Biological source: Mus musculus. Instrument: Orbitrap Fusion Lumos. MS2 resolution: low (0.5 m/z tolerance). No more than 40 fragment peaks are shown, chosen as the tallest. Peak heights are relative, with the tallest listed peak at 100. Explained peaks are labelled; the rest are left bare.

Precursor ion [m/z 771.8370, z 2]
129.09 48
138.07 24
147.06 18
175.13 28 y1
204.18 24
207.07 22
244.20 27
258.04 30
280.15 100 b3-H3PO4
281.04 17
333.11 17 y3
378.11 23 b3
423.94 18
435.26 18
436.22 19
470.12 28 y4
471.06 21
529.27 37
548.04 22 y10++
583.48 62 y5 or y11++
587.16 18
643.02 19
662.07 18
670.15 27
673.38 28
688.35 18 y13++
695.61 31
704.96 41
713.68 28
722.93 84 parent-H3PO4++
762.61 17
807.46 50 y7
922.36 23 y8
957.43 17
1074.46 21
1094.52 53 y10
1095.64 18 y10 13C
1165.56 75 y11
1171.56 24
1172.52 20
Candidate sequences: {"S(+79.97)PLAGDDHSIHSAR": 0.99}
Modified residues: phosphorylation on S1
Chemical formula: C60H96N21O25P
Precursor mass error: -1.9 ppm
From protein: Phosphatidylinositol polyphosphate 5-phosphatase type IV (Inpp5e, Q9JII1)
Position in protein: 245-258
Protein's organism: Mus musculus
Residues whose order the peaks leave open: P2-L3, G5-D6, H8-I10, S12-A13